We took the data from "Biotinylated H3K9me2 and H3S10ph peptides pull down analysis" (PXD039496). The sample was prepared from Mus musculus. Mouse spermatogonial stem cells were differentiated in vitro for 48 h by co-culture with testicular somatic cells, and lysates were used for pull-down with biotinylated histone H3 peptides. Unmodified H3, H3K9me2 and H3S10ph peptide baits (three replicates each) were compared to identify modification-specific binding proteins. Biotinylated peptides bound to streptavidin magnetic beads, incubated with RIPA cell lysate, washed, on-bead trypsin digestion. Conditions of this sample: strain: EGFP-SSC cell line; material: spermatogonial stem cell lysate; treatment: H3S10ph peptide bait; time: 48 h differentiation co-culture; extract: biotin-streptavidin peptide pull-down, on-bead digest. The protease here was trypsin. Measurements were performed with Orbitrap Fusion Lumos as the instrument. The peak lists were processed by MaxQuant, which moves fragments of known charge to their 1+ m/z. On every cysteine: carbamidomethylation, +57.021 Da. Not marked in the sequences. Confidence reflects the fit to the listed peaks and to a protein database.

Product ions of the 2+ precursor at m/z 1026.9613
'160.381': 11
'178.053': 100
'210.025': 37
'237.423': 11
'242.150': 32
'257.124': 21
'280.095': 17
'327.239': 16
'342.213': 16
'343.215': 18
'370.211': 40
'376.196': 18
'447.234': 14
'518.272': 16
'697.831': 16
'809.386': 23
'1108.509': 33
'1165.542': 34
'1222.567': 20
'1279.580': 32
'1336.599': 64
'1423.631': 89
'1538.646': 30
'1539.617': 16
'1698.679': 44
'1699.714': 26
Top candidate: LGAICDSGGGGGGGGAGSFAAGSGR (prob. 99%)
Modifications: only the fixed ones | Calculated monoisotopic mass: 2051.9079 Da | Error: +0.1 ppm | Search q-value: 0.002 | Protein: Polycomb protein EED (Eed, A0A5F8MPX8) | Position in protein: 12-36 | Organism: Mus musculus | Measured neutral mass: 2051.908 Da | Order taken from the database: L1-A3, G12-A16, G17-F19, G22-R25
Fragment matches: y19 = 1423.631, y18 = 1336.599, y21 = 1698.679, y15 = 1165.542, y14 = 1108.509, b3 = 242.150, y17 = 1279.580, y20 = 1538.646, y9 = 809.386, y16 = 1222.567, y4 = 376.196, y6 = 518.272, y5 = 447.234